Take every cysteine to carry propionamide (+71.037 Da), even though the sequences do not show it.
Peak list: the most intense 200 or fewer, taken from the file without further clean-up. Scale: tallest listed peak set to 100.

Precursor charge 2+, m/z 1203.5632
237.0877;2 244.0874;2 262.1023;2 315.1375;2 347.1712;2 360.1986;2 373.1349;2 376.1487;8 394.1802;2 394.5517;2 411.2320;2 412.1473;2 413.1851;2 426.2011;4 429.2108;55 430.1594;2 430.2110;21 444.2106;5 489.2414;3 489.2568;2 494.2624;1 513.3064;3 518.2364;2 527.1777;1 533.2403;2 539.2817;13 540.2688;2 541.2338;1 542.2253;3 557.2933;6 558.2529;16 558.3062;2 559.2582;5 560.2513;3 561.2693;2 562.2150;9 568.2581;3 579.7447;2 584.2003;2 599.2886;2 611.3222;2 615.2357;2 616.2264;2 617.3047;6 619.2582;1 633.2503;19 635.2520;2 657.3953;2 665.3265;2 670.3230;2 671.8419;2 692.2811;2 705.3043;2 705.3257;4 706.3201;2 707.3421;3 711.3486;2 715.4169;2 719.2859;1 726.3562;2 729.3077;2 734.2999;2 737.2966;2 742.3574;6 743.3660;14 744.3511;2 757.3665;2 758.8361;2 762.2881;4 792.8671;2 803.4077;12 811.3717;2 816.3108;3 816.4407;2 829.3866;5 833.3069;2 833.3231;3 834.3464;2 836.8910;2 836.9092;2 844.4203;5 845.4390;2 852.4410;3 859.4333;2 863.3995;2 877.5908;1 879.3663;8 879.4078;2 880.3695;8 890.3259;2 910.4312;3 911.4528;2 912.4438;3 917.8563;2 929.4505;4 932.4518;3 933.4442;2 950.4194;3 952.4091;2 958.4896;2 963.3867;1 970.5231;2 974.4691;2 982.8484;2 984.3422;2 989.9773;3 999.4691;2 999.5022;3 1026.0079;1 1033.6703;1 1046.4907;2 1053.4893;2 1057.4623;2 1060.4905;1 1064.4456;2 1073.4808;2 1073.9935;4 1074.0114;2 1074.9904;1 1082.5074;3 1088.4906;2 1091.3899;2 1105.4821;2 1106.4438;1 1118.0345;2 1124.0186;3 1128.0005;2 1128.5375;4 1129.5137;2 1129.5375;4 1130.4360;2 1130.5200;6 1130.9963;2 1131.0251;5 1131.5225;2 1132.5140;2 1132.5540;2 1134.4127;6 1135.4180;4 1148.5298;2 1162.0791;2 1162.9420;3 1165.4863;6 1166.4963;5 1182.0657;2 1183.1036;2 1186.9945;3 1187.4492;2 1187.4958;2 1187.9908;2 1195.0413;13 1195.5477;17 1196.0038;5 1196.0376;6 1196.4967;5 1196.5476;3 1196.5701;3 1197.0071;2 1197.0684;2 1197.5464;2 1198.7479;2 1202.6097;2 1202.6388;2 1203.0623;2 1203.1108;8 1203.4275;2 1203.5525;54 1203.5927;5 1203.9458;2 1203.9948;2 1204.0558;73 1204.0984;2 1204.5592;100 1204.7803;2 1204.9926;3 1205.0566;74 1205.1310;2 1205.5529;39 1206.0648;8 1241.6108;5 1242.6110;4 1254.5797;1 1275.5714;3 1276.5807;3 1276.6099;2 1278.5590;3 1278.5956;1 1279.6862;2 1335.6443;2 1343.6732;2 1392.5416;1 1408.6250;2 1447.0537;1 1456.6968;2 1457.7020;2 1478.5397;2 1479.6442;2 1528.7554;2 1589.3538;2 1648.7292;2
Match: AYHEQLSVAEITNACFEPANQ
Confidence: near certain, 99%
PTMs: only the fixed ones
Calculated monoisotopic mass: 2405.0958 Da
Mass error: +6.7 ppm
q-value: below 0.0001
Precursor neutral mass: 2405.112 Da
Peptide ends: one end was not made by the enzyme
Order not fixed by the main ion series: A1-L6, V8-A9, P18-A19
Fragment ions:
429.21  y4
430.21  y4 isotope
541.23  y5-NH3
558.25  y5
559.26  y5 isotope
671.84  b12++
705.33  y6
742.36  b6
811.37  b7-H2O
829.39  b7
879.37  y7
880.37  y7 isotope
910.43  b8-H2O
950.42  y8
999.50  b9
1064.45  y9
1073.48  b19++
1128.54  b10
1129.54  b10 isotope
1130.52  b20++
1131.03  b20++ isotope
1131.52  b20++ 2nd isotope
1165.49  y10
1166.50  y10 isotope
1195.04  prec-NH3++
1195.55  prec-NH3++ isotope
1203.55  prec++
1241.61  b11
1242.61  b11 isotope
1278.56  y11
1456.70  b13
1457.70  b13 isotope

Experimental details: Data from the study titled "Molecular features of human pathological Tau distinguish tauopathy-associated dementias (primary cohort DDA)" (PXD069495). The sample was obtained from Homo sapiens. Sample conditions: material: cerebral cortex; clinical group: chronic traumatic encephalopathy; extract: sarkosyl-insoluble fraction. The digesting enzyme was trypsin. Acquisition instrument: timsTOF Pro.